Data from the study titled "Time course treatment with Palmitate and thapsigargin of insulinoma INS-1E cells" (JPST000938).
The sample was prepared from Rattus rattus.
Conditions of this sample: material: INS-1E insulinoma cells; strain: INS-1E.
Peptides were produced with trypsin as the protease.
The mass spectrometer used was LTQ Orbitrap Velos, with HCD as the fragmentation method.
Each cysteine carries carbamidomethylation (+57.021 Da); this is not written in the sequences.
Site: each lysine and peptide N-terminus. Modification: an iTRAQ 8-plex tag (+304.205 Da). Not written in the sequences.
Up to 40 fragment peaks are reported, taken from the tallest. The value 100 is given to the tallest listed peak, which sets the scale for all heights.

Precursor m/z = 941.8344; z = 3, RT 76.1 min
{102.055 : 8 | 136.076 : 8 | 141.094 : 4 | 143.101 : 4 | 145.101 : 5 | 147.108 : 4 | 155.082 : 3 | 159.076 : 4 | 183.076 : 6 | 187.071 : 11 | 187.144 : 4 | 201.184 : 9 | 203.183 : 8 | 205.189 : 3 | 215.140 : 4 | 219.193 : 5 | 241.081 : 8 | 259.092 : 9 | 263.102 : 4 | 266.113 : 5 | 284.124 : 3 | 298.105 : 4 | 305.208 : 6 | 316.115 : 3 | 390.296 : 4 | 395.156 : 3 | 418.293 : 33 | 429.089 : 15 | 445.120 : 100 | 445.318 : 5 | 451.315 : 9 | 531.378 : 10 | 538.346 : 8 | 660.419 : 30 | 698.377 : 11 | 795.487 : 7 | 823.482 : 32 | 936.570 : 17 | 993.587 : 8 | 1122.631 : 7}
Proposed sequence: IIEYIGEEEATLVDFVCSK
Conf.: 0.99
Mass error: -2.1 ppm | Explained intensity: 58% | Bond coverage: 10 of 18 | Observed mass: 2822.481 Da | Order not shown by the fragments: E8-V16
What each peak is:
- b(1), 418.293
- b(4), 823.482
- b(3), 660.419
- b(5), 936.570
- y(3), 698.377
- int. GE, 187.071
- b(2), 531.378
- int. EE, 259.092
- y(1), 451.315
- b(6), 993.587
- y(2), 538.346
- E immonium, 102.055
- Y immonium, 136.076
- int. EE-H2O, 241.081
- a(4), 795.487
- b(7), 1122.631
- intact tag, 305.208
- int. TL-CO, 187.144
- int. GE-CO, 159.076
- int. GEE-H2O, 298.105
- int. DF, 263.102
- int. TL, 215.140
- a(1), 390.296
- int. GEE, 316.115